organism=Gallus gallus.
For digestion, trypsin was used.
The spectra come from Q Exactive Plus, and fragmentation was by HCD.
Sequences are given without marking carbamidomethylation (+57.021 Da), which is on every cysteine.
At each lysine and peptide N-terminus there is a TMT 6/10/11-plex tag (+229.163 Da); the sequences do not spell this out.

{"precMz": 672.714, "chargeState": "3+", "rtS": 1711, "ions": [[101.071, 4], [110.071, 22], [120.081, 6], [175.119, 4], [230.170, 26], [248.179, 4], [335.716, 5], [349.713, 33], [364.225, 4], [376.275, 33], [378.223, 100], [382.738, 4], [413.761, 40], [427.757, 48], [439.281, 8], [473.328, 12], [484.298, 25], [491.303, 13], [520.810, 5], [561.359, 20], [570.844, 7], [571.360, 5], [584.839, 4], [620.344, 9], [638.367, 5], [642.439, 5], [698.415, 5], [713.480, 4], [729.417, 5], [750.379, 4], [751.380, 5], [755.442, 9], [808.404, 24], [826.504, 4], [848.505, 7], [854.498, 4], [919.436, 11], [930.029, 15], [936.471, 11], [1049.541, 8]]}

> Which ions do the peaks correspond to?
376.275 y1 +K, 491.303 y2 +D, 620.344 y3 +E, 751.380 y4 +M, 808.404 y5 +G, 936.471 y6 +Q, 1049.541 y7 +L, 561.359 b3 +LAF, 698.415 b4 +H, 349.713 b4++, 755.442 b5 +G, 378.223 b5++, 854.498 b6 +V, 427.757 b6++, 484.298 b7++ +L, 919.436 y6-NH3, 101.071 Imm-Q, 110.071 Imm-H, 120.081 Imm-F, 230.170 whole tag

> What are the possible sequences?
  LAFHGVLLQGMEDK (confident)